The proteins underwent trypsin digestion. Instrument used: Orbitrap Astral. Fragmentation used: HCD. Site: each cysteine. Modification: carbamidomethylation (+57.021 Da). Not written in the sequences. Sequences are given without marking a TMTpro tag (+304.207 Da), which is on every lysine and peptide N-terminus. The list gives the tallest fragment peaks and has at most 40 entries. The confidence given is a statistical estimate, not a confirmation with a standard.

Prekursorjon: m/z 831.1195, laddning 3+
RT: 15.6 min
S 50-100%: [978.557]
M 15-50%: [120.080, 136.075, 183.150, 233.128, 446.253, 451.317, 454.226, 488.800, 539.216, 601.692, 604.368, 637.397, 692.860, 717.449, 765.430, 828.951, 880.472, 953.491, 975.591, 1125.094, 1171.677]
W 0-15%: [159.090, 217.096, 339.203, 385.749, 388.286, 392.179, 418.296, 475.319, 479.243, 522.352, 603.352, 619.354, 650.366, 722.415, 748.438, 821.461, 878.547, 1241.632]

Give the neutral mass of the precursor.
The neutral mass is 2490.337 Da, from (m/z − 1.00728) × 3.

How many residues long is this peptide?
The peptide is 15 residues long.

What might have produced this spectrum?
1. LGELFNPYYDPLQWK (99%)

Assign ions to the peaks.
ion	m/z
y1	451.32
y2	637.40
y4	878.55
y5	975.59
b1	418.30
b2	475.32
b3	604.37
b4	717.45
b6	978.56
y3-NH3	748.44
internal-PLQ	339.20
internal-DPLQ	454.23
internal-PYYD	539.22
imm(F)	120.08
imm(Y)	136.08
imm(W)	159.09

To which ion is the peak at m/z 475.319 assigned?
The ion b2 accounts for m/z 475.319: the first 2 residues (LG), charge 1+.

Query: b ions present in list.
b1, b2, b3, b4 and b6.

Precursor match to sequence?
Calculated m/z 831.1221 implies an error of -3.1 ppm.

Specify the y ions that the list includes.
y1, y2, y4 and y5.